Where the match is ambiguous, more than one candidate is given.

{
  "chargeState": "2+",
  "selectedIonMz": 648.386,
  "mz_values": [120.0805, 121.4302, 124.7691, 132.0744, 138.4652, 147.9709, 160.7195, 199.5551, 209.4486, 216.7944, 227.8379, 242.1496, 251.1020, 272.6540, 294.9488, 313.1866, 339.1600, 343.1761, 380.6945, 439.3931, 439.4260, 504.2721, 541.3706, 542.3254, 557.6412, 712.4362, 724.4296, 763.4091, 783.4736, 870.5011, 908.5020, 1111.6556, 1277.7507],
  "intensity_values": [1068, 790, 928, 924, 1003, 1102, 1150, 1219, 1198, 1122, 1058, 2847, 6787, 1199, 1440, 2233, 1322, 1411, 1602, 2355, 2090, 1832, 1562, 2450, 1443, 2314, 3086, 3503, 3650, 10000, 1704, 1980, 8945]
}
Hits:
#1 QLALSAGLGPQLK (0.99)
Explained intensity: 30%; Bond coverage: 6 of 12; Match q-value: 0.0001; Observed mass: 1294.757 Da
Fragment annotation: 242.1496: b(2), 313.1866: b(3), 542.3254: y(5), 712.4362: y(7), 783.4736: y(8), 870.5011: y(9)

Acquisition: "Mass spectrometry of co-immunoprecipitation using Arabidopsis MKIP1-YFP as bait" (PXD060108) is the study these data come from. Origin (species): Arabidopsis thaliana. Experimental condition: strain: Col-0; extract: anti-YFP co-immunoprecipitate. Digest: trypsin. Spectra were acquired on Q Exactive. Peaks come from MaxQuant's processed lists, in which most multiply charged fragments are given as 1+.